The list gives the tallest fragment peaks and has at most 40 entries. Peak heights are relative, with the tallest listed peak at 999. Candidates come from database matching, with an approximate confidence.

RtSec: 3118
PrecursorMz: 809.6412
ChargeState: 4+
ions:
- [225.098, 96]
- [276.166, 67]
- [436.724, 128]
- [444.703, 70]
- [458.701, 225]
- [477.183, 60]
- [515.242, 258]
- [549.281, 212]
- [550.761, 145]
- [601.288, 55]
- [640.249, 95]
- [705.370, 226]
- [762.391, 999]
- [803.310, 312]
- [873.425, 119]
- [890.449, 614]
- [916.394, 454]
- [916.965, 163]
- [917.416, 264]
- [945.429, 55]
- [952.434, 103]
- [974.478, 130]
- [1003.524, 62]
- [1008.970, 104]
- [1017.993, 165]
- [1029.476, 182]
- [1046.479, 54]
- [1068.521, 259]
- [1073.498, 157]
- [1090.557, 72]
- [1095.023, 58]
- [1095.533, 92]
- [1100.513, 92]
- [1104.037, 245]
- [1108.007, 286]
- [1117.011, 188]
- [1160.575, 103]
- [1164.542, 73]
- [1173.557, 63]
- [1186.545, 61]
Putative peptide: SHHDYYIIATSDGTREGLESLQGGVC[+57.0215]LTR - 0.99
Modifications: carbamidomethylation on C26 | Formula: C137H215N41O48S | Error: -0.2 ppm | Share of listed intensity explained: 93% | Bond coverage: 19 of 28 | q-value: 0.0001 | From protein: Ephrin-B3 (EFNB3, Q15768) | Location: 131-159 | Taxon: Homo sapiens | Measured neutral mass: 3234.536 Da | Order not shown by the fragments: S1-H2, H3-D4, G13-G17, G24-V25, C26-L27, T28-R29
Fragment ions: {"225.10": "b2", "276.17": "y2", "436.72": "y8-H2O++", "458.70": "b7++", "477.18": "b4", "515.24": "b8++", "549.28": "y4", "550.76": "b9++", "601.29": "b10++", "640.25": "b5", "705.37": "y6", "762.39": "y7", "803.31": "b6", "873.43": "y8-NH3", "890.45": "y8", "916.39": "b7", "916.97": "y17++", "952.43": "b17++", "974.48": "y18++", "1003.52": "y9", "1008.97": "b18++", "1017.99": "y19++", "1029.48": "b8", "1068.52": "y20++", "1073.50": "b19++", "1090.56": "y10", "1095.02": "y21-H2O++", "1095.53": "y21-NH3++", "1100.51": "b9", "1104.04": "y21++", "1108.01": "b20-H2O++", "1117.01": "b20++", "1160.58": "y22++", "1164.54": "b21-H2O++", "1173.56": "b21++"}

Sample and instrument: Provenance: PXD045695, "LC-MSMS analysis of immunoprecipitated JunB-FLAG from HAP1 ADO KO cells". Biological source: Homo sapiens. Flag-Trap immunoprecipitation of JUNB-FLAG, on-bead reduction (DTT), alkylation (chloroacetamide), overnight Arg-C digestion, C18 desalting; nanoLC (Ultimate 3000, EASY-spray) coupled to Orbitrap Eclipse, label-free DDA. Sample conditions: strain: HAP1; material: cells; genotype: ADO knockout, transfected with JUNB-FLAG plasmid; health: chronic myelogenous leukemia derived cell line; treatment: non-targeting control siRNA; dose: 25 nM siRNA; medium: IMDM; extract: JUNB-FLAG immunoprecipitation (Flag-Trap), Arg-C digest. Measured on Orbitrap Eclipse (HCD).